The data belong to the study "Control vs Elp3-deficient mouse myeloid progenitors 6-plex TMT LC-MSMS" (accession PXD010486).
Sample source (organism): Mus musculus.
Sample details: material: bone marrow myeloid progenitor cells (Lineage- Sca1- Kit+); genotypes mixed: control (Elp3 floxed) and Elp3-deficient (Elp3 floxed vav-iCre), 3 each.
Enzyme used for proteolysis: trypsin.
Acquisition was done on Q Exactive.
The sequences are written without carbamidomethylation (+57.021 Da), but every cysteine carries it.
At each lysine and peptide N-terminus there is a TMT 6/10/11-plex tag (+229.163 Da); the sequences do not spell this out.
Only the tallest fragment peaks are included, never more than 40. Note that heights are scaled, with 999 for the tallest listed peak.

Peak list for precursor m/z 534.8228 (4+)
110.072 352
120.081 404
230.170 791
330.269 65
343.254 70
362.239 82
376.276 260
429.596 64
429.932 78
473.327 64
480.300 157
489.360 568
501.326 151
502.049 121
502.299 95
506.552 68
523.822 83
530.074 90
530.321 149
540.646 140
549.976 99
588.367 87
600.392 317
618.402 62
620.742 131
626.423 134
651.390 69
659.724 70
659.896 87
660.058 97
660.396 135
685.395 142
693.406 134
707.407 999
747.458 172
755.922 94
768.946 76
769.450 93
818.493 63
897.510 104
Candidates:
* LTGVFAPRPSTGPHKL [0.99]
Mods: only the fixed ones; Calculated monoisotopic mass: 2135.2621 Da; Explained intensity: 72%; Cleavages seen: 8 of 15; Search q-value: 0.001; Source protein: Small ribosomal subunit protein eS4 (Rps4x, P62702); Protein positions: 23-38; Taxon: Mus musculus
Peak labels: imm. H (110.072), imm. F (120.081), tag ion (230.170), b1+ (343.254), y4++ (362.239), a3+ (473.327), y2+ (489.360), b3+ (501.326), precursor-H2O++++ (530.321), b14+++ (549.976), b4+ (600.392), y3+ (626.423), y10-NH3++ (651.390), y10++ (659.896), y10++ iso1 (660.396), b12++ (707.407), b5+ (747.458), b13++ (755.922), y12++ (768.946), y12++ iso1 (769.450), b6+ (818.493), y15++ (897.510)